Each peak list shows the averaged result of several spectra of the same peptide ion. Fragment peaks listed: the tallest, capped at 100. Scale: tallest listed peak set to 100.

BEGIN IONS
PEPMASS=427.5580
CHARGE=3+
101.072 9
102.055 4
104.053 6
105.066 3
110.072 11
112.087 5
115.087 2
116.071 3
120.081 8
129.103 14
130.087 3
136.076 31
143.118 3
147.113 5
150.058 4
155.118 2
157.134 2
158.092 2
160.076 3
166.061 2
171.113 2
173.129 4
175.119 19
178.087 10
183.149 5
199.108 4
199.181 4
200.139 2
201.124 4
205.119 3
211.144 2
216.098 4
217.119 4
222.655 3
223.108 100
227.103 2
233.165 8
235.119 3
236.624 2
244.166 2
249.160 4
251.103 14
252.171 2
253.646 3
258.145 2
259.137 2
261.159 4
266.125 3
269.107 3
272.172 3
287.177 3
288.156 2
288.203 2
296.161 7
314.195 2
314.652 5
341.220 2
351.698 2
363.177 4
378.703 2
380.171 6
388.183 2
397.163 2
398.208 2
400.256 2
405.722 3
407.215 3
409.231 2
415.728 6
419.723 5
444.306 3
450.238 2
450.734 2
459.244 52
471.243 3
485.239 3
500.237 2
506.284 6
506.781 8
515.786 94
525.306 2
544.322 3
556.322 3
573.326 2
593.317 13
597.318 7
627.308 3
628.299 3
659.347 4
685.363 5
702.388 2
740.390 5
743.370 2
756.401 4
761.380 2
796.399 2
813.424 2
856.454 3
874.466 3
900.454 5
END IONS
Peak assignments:
101.072  immonium Q
102.055  immonium E
112.087  immonium R-NH3
136.076  immonium Y
158.092  y1-NH3
173.129  internal LS-CO
175.119  y1
201.124  internal LS
216.098  internal SQ
222.655  y3 2+
223.108  a2
251.103  b2
287.177  y4 2+
314.195  y2-NH3
351.698  y5 2+
407.215  y6-NH3 2+
415.728  y6 2+
444.306  y3
450.238  y7-H2O 2+
450.734  y7-NH3 2+
459.244  y7 2+
500.237  internal QEEI
506.781  y8-H2O 2+
515.786  y8 2+
556.322  y4-NH3
597.318  y9 2+
685.363  y5-NH3
702.388  y5
813.424  y6-NH3
900.454  y7-NH3
Peptide: SYLSQEEIRR [99%]
Mods: none; Elemental formula: C54H89N17O19

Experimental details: In terms of species, the sample is from Escherichia coli. Peptide fragmentation: HCD.